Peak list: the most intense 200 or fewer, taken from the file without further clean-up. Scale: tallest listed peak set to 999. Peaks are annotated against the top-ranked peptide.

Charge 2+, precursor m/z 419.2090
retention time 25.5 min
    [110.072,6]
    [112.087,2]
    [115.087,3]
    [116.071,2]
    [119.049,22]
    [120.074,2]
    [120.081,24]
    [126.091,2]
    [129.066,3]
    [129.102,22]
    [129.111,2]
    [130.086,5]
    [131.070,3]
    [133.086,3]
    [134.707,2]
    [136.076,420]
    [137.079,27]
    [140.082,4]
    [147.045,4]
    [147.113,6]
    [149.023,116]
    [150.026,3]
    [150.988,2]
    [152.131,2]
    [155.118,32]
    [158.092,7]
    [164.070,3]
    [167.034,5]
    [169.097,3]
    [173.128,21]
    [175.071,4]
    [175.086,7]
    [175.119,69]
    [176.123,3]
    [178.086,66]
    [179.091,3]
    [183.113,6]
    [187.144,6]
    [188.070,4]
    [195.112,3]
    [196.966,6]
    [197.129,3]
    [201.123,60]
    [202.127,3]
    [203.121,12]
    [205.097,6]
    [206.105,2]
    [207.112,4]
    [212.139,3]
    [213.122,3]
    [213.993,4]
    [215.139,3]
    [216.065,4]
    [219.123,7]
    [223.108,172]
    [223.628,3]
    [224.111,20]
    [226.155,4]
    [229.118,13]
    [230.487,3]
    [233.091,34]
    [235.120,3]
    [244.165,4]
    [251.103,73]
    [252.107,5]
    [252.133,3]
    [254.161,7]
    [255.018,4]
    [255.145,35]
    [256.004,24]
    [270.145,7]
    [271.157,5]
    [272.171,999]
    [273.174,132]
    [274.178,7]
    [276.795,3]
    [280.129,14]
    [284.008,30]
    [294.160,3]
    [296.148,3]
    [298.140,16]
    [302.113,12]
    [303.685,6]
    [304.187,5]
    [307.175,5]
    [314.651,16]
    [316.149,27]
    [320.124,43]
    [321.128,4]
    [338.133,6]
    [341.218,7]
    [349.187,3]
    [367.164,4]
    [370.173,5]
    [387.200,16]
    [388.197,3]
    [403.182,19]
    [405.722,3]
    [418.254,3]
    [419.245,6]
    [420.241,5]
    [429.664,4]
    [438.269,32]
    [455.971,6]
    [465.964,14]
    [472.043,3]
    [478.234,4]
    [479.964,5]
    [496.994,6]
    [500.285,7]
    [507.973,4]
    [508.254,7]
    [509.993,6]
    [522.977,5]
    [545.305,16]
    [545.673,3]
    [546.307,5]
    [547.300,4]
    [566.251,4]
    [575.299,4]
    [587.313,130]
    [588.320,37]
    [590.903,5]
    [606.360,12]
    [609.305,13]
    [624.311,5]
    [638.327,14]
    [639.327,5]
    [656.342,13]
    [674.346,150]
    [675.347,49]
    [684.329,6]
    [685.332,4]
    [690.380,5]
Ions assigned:
  175.12 y1
  272.17 y2
  387.20 y3
  500.29 y4
  587.31 y5
  294.16 y5^2
  674.35 y6
  251.10 b2
  338.13 b3
  158.09 y1-NH3
  254.16 y2-H2O
  255.15 y2-NH3
  370.17 y3-NH3
  656.34 y6-H2O
  233.09 b2-H2O
  320.12 b3-H2O
  223.11 a2
  173.13 int. SL-CO
  175.07 int. SS
  183.11 int. SL-H2O
  201.12 int. SL
  229.12 int. LD
  298.14 int. SLD-H2O
  316.15 int. SLD
  403.18 int. SSLD
  112.09 R-NH3 immonium
  136.08 Y immonium
  137.08 Y immonium+i
  176.12 y1+i
  202.13 int. SL+i
  224.11 a2+i
  252.11 b2+i
  273.17 y2+i
  274.18 y2+2i
  321.13 b3-H2O+i
  588.32 y5+i
  675.35 y6+i
Likeliest peptide: YSSLDPR [very high]
Calculated monoisotopic mass: 836.4028 Da | Precursor error: +0.7 ppm | Protein match: NADPH oxidase 1 (NOX1, Q9Y5S8) | Location: 547-553 | Organism: Homo sapiens | Neutral mass: 836.403 Da

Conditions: Species sampled: Homo sapiens. Digest: trypsin. Fragment ions were generated by HCD.